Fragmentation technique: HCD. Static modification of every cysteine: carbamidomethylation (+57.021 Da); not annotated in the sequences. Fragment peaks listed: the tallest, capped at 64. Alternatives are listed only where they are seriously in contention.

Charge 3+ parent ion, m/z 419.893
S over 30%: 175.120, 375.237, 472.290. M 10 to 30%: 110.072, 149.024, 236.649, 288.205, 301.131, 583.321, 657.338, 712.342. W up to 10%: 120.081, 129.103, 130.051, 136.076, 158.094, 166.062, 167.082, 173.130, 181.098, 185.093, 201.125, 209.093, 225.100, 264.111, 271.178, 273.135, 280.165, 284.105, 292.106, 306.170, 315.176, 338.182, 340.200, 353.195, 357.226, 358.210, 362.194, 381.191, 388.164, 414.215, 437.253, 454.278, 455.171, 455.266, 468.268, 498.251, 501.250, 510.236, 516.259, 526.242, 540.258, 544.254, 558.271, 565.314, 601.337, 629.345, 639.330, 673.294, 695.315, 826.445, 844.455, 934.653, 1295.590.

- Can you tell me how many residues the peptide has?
  11 residues.

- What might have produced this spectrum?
  #1 [Acetyl]-SRQSTPSPSLR (high, 99%)

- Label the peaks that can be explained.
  [(175.120, "y1"), (288.205, "y2"), (375.237, "y3"), (472.290, "y4"), (236.649, "y4 2+"), (280.165, "y5 2+"), (844.455, "y8"), (130.051, "b1"), (414.215, "b3"), (158.094, "y1-NH3"), (271.178, "y2-NH3"), (357.226, "y3-H2O"), (358.210, "y3-NH3"), (454.278, "y4-H2O"), (455.266, "y4-NH3"), (826.445, "y8-H2O"), (167.082, "internal-PS-H2O"), (173.130, "internal-SL-CO"), (185.093, "internal-PS"), (201.125, "internal-SL")]

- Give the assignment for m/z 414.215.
  m/z 414.215: b3, the first 3 residues (SRQ), charge 1+.

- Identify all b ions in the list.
  b1 and b3.

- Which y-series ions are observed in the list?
  y1, y2, y3, y4, y5 and y8.